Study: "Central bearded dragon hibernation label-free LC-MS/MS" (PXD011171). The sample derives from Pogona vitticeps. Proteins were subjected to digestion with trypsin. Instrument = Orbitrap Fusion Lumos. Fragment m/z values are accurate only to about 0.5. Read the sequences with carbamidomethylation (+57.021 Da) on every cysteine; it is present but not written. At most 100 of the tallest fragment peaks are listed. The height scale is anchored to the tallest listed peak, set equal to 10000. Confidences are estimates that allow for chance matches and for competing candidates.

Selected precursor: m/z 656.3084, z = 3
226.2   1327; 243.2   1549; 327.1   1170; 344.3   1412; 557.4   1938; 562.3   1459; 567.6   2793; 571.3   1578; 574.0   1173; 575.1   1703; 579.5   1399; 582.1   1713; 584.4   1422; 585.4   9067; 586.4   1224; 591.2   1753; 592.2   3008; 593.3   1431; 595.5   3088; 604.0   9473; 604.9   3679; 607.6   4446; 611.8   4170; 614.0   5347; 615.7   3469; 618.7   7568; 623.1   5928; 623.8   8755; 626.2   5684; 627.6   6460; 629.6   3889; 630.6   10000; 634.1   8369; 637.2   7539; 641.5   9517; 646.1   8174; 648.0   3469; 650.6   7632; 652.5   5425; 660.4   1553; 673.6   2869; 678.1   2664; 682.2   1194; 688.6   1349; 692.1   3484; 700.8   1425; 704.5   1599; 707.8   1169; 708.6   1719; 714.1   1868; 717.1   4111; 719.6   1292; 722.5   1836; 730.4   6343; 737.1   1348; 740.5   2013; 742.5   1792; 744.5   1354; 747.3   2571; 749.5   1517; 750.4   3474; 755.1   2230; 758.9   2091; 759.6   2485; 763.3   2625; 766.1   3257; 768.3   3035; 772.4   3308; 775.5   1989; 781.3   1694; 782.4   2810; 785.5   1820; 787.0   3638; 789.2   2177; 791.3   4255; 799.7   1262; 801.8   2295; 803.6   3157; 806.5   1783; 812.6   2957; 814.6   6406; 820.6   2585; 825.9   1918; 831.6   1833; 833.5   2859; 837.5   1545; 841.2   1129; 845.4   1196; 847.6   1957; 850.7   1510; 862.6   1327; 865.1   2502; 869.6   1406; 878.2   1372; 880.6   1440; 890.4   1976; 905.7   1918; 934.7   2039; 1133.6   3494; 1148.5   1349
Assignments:
* 575.1 = b13^2
* 585.4 = y6
* 586.4 = y6 iso1
* 650.6 = precursor-18^3
* 673.6 = y14^2
* 692.1 = b15^2
* 717.1 = y15^2
* 722.5 = y7
* 740.5 = b16^2
* 934.7 = y20^2
* 1148.5 = b13
Best match: VGGSSFSHSGASSPHPAAGNR
Confidence: 99%
Molecular formula: C81H123N29O29
Share of listed intensity explained: 12%
Bonds covered: 7 of 20
Protein's organism: Pogona vitticeps
Neutral mass: 1965.903 Da
Residues whose order the peaks leave open: G2-F6, H8-S13, A17-R21